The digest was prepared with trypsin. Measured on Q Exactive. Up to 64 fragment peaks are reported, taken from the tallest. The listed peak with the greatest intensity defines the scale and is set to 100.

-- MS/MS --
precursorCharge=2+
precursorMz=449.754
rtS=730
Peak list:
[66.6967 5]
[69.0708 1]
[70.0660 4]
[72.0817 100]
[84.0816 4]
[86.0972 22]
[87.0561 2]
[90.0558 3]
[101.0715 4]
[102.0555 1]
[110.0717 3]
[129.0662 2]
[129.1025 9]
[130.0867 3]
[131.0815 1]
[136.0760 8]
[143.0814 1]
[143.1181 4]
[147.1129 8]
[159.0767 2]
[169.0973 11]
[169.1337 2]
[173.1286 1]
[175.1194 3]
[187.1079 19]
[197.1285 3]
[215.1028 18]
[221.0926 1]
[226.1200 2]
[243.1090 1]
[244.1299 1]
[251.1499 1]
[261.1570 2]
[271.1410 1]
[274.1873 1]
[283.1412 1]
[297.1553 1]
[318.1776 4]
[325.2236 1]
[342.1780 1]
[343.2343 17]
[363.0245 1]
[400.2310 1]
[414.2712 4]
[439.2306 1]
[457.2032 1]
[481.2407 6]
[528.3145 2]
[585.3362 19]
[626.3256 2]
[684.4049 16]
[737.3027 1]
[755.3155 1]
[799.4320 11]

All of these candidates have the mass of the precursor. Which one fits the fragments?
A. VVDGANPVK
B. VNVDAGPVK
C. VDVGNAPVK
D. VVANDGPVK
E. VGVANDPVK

Candidate C, VDVGNAPVK.

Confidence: 99%
Ion assignments: {"imm P": 70.07, "imm V": 72.08, "imm K-NH3": 84.08, "imm N": 87.06, "y(1)-H2O": 129.10, "y(1)-NH3": 130.09, "y(1)": 147.11, "int. AP": 169.10, "int. PV-CO": 169.13, "a(2)": 187.11, "int. PV": 197.13, "b(2)": 215.10, "int. GNA": 243.11, "int. VGN": 271.14, "int. NAP": 283.14, "y(3)-H2O": 325.22, "int. VGNA": 342.18, "y(3)": 343.23, "y(4)": 414.27, "y(5)": 528.31, "y(6)": 585.34, "y(7)": 684.40, "y(8)": 799.43}